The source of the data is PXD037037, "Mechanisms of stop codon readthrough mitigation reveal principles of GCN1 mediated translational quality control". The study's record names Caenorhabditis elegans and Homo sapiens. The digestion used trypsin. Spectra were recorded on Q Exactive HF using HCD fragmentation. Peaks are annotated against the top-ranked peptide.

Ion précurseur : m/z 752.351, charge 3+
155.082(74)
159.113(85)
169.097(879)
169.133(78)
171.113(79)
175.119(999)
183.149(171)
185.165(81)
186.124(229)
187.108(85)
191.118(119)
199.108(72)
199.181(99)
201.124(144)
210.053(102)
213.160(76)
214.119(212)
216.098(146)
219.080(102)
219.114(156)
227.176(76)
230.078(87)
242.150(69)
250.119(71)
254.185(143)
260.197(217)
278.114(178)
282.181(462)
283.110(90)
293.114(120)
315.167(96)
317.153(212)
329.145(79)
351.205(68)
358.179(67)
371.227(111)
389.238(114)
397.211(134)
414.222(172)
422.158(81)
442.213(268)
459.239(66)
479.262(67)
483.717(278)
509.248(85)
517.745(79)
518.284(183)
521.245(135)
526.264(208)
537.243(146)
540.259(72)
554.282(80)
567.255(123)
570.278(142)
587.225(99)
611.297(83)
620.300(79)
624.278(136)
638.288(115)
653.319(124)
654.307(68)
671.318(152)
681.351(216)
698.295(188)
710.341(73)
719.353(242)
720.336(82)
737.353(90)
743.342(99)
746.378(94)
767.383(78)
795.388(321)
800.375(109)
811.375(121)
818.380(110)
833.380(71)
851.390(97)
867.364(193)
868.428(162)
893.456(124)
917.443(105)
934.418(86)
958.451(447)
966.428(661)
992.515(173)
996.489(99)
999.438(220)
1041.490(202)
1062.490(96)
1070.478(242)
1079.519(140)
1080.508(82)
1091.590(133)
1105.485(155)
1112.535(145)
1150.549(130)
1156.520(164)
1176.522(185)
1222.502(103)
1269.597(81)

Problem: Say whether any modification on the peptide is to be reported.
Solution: Yep: oxidation on M12.

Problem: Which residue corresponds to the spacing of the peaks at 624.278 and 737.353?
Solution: Gap 113.075: leucine or isoleucine (L/I), residue mass 113.084.

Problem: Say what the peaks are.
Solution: b_9 at 966.428, y_7 at 958.451, y_6 at 795.388, b_9++ at 483.717, b_7-H2O at 719.353, a_2 at 186.124, y_2 at 260.197, y_5 at 681.351, b_2 at 214.119, y_8-CH4SO at 1041.490, y_9 at 1176.522, y_4 at 518.284, y_8 at 1105.485, b_5 at 537.243, b_10 at 1079.519, b_6 at 624.278, b_11 at 1150.549, b_11-NH3++ at 567.255, y_3 at 389.238, y_3-H2O at 371.227, b_8 at 851.390, b_10-NH3 at 1062.490, internal-SIN at 315.167, b_7 at 737.353, a_5 at 509.248, b_7-NH3 at 720.336, internal-YEE at 422.158, b_3 at 329.145, b_10++ at 540.259, b_8-H2O at 833.380

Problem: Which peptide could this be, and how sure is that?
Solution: VNDAHSINDLAM[+15.9949]YNYEELK (secure, 99%)

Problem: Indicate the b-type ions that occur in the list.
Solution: b2, b3, b5, b6, b7, b8, b9, b10 and b11.

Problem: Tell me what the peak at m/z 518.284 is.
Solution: For m/z 518.284, the assignment is y_4: the last 4 residues (EELK), charge 1+.

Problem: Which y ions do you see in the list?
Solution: y2, y3, y4, y5, y6, y7, y8 and y9.

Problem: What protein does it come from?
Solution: Kynurenine 3-monooxygenase (kmo-1, Q21795, Caenorhabditis elegans), residues 361 to 379.